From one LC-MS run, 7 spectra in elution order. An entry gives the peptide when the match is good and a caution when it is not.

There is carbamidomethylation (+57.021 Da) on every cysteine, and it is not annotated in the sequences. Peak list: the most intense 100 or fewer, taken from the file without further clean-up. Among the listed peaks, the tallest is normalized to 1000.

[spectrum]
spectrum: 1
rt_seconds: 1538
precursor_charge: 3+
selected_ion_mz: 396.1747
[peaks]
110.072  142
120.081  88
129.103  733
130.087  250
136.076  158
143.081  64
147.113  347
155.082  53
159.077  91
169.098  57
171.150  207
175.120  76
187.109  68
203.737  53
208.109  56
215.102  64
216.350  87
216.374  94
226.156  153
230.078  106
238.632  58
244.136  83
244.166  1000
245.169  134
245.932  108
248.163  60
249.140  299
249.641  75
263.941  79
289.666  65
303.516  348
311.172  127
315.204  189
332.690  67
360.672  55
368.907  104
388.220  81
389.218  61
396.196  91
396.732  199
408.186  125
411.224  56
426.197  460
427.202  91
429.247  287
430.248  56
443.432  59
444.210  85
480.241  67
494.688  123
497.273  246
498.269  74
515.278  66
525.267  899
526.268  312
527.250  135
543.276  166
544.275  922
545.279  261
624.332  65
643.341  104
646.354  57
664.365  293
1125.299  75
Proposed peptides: none found

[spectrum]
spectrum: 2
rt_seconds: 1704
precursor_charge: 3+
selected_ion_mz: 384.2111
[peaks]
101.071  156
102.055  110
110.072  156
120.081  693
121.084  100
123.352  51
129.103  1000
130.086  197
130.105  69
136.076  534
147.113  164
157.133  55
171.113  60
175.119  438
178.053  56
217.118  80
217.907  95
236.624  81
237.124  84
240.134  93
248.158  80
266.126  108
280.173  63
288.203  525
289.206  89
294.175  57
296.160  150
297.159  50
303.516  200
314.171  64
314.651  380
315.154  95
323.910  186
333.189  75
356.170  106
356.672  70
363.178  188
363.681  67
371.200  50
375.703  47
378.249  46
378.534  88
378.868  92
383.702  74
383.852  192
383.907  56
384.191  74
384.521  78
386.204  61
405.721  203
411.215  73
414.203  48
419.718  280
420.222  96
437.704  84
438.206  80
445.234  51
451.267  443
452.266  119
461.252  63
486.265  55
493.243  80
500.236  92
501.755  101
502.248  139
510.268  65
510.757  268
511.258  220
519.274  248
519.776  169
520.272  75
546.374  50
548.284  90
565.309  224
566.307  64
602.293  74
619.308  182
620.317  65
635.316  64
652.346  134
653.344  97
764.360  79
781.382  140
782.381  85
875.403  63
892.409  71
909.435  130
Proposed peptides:
  IKQESNYLR, probability 0.99
Explained peaks: 101.07 imm(Q), 102.06 imm(E), 136.08 imm(Y), 175.12 y1, 288.20 y2, 289.21 y2 isotope, 378.53 parent-NH3^3+, 378.87 parent-NH3^3+ isotope, 386.20 internal KQE, 451.27 y3, 452.27 y3 isotope, 510.27 y8-H2O^2+, 510.76 y8-NH3^2+, 511.26 y8-NH3^2+ isotope, 519.27 y8^2+, 519.78 y8^2+ isotope, 548.28 y4-NH3, 565.31 y4, 566.31 y4 isotope, 635.32 y5-NH3, 652.35 y5, 653.34 y5 isotope, 764.36 y6-NH3, 781.38 y6, 782.38 y6 isotope, 892.41 y7-NH3, 909.44 y7

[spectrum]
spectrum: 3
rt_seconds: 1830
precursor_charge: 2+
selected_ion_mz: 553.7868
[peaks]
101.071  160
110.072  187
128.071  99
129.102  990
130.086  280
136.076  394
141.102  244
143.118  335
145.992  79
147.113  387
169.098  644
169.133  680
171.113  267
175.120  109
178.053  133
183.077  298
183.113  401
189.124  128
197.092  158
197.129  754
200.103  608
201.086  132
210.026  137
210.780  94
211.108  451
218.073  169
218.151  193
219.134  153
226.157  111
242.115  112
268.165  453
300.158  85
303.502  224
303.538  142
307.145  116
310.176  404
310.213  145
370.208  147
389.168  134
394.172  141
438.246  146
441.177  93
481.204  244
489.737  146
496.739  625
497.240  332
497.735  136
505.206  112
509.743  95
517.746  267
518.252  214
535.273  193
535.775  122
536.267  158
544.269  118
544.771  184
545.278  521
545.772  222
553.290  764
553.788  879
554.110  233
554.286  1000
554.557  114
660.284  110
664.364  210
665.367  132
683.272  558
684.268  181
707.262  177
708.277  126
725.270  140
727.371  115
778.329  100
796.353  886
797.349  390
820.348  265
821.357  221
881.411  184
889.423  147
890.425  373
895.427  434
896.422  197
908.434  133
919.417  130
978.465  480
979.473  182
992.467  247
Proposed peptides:
  KPENWYAAK, probability 0.45
Explained peaks: 129.10 y1-H2O, 130.09 y1-NH3, 136.08 imm(Y), 147.11 y1, 218.15 y2, 226.16 b2, 489.74 y8^2+, 544.77 parent-H2O^2+, 545.28 parent-NH3^2+, 553.79 parent^2+, 554.29 parent^2+ isotope, 881.41 y7, 889.42 b7, 978.47 y8, 979.47 y8 isotope

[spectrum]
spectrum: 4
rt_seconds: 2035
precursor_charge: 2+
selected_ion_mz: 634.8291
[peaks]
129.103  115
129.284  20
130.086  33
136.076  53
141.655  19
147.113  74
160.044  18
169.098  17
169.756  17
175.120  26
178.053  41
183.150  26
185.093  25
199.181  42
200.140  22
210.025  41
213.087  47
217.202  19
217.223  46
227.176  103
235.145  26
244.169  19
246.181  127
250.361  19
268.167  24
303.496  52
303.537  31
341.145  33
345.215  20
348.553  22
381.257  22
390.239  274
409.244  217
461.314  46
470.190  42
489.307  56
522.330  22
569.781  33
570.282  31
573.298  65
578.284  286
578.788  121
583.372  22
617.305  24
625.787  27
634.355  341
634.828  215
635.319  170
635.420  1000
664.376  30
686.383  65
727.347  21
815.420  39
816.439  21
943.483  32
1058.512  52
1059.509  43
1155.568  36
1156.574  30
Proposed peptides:
  LPDQEITGNGPK, probability 0.99
Explained peaks: 129.10 y1-H2O, 130.09 y1-NH3, 147.11 y1, 183.15 a2, 244.17 y2, 341.15 internal PDQ, 470.19 internal PDQE, 569.78 y11-NH3^2+, 570.28 y11-NH3^2+ isotope, 573.30 y6, 578.28 y11^2+, 578.79 y11^2+ isotope, 634.83 parent^2+, 686.38 y7, 815.42 y8, 943.48 y9, 1058.51 y10, 1059.51 y10 isotope, 1155.57 y11, 1156.57 y11 isotope

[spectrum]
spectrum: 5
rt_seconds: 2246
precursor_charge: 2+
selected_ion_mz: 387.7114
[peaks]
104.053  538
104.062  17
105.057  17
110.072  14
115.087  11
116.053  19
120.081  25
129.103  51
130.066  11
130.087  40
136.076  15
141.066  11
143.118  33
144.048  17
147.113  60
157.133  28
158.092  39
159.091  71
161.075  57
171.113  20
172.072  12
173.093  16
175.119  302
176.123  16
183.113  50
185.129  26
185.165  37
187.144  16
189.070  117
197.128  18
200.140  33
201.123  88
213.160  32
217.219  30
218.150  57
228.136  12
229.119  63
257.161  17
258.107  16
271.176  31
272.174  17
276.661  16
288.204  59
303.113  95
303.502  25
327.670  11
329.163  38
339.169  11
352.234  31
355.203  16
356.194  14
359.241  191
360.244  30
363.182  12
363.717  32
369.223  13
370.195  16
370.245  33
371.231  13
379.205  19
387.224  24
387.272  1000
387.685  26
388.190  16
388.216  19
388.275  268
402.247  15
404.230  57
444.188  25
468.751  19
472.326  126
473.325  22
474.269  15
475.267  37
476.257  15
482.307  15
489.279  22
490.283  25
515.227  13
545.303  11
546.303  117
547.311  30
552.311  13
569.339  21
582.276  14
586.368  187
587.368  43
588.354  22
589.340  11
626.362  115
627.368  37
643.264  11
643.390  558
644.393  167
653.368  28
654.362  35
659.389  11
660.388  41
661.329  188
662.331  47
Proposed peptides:
  DIAAWAK, probability 0.55
  DIWAAAK, probability 0.35
More than one sequence is compatible with the scan.
Explained peaks (best match): 129.10 y1-H2O, 130.09 y1-NH3, 147.11 y1, 159.09 imm(W), 200.14 y2-H2O, 201.12 a2, 218.15 y2, 229.12 b2, 404.23 y3, 475.27 y4, 546.30 y5, 547.31 y5 isotope, 659.39 y6
Likely co-fragmented peptide: MGNLAIR [z=2] - 175.12 y1, 189.07 b2, 288.20 y2, 303.11 b3, 359.24 y3, 472.33 y4, 586.37 y5, 643.39 y6

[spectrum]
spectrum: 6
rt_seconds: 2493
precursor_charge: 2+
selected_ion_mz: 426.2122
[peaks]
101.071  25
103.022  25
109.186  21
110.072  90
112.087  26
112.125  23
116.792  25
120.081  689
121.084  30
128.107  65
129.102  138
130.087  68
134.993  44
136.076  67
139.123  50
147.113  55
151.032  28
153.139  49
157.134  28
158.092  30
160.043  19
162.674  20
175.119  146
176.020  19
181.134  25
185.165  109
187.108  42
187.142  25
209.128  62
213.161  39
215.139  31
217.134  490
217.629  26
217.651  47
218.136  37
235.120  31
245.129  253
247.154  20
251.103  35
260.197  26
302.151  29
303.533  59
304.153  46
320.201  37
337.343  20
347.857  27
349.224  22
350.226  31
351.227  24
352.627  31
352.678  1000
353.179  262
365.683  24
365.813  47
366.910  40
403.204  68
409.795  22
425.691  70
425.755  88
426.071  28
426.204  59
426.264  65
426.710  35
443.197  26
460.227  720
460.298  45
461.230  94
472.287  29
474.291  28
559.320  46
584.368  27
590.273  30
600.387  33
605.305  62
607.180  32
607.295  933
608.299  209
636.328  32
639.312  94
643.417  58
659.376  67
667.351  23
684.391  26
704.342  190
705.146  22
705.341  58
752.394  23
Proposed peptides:
  FPFGGNGR, probability 0.80
Explained peaks: 112.09 imm(R-NH3), 120.08 imm(F), 121.08 imm(F) isotope, 158.09 y1-NH3, 175.12 y1, 217.13 a2, 218.14 a2 isotope, 245.13 b2, 302.15 internal PFG, 304.15 y6^2+, 352.68 y7^2+, 353.18 y7^2+ isotope, 403.20 y4, 443.20 y5-NH3, 460.23 y5, 461.23 y5 isotope, 590.27 y6-NH3, 607.30 y6, 608.30 y6 isotope, 704.34 y7, 705.34 y7 isotope

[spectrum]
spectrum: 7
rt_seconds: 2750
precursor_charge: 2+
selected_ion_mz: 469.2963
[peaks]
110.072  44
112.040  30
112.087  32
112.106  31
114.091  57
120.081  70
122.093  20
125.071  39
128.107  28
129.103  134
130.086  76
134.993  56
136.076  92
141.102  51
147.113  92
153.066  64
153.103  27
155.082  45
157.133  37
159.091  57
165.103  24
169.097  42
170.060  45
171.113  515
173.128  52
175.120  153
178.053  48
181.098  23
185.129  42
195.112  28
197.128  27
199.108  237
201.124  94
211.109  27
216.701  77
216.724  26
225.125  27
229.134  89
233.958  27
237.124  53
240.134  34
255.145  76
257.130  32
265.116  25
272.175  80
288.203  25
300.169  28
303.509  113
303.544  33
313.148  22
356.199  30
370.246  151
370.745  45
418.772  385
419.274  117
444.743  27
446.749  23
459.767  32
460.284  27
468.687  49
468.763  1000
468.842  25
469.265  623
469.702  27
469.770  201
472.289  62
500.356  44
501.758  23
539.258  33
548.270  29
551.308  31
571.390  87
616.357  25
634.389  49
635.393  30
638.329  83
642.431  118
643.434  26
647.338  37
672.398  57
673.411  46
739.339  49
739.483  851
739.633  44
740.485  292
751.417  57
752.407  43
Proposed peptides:
  TPPAAVLLR, probability 0.98
Explained peaks: 112.09 imm(R-NH3), 141.10 internal PA-CO, 169.10 internal PA, 171.11 a2, 175.12 y1, 181.10 b2-H2O, 195.11 internal PP, 199.11 b2, 240.13 internal PAA, 288.20 y2, 370.25 y7^2+, 370.75 y7^2+ isotope, 418.77 y8^2+, 419.27 y8^2+ isotope, 500.36 y4, 571.39 y5, 642.43 y6, 643.43 y6 isotope, 739.48 y7, 740.49 y7 isotope

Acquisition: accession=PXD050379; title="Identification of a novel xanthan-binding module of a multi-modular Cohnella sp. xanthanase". Sample organism: Cohnella sp. Peptides were generated by digestion with trypsin. Spectra from Q Exactive HF, fragmentation method HCD.